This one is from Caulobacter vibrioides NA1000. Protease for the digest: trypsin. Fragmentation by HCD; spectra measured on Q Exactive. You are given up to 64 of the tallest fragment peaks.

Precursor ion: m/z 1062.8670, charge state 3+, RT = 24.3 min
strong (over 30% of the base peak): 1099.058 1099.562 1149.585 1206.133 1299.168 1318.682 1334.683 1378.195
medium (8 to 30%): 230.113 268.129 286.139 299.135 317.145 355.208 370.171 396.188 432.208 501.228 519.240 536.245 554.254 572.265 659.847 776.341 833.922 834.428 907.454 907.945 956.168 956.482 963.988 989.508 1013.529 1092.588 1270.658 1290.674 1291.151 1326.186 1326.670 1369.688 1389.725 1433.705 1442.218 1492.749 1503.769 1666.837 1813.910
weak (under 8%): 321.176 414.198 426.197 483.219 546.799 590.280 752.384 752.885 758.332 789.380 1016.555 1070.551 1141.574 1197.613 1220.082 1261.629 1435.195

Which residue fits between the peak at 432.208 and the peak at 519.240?
The observed gap, 87.032, agrees with the residue mass of serine (S), 87.032.

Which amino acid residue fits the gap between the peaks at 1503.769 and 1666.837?
Subtraction gives 163.068, which matches the residue mass of tyrosine (Y) (163.063).

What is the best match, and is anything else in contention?
TTTQSAGEITGNVLFYNAPEPLNREQHAK
Match confidence: confident
Could also be: none found

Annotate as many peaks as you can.
y23^2 1299.168, y25^2 1378.195, y20^2 1149.585, y19^2 M+1 1099.562, y21^2 1206.133, y24^2 1334.683, y19^2 1099.058, y11 1318.682, y22^2 1270.658, internal TQ 230.113, b3-18 286.139, y9 1092.588, y11^2 659.847, y15^2 907.454, y25-17^2 1369.688, y16^2 963.988, b5 519.240, b6-18 572.265, y14^2 M+1 834.428, b5-18 501.228, b8 776.341, internal TQS 317.145, y14^2 833.922, y26-17^2 1433.705, y12 1389.725, y13 1503.769, b4 432.208, y14 1666.837, internal TQS-18 299.135, y15 1813.910, y3 355.208, y17^2 1013.529, y27^2 1492.749, y24-17^2 1326.186, y26^2 1442.218, b4-18 414.198, y13^2 M+1 752.885, y22-18^2 1261.629, y9^2 546.799, y13^2 752.384, b8-18 758.332, y18^2 1070.551, y21-17^2 1197.613, b6 590.280

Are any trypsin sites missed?
The enzyme failed to cut after R24, giving a count of 1.

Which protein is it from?
SapC surface layer protein (CCNA_00215, A0A0H3C4Q7), residues 2 to 30.

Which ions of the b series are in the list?
b4, b5, b6 and b8.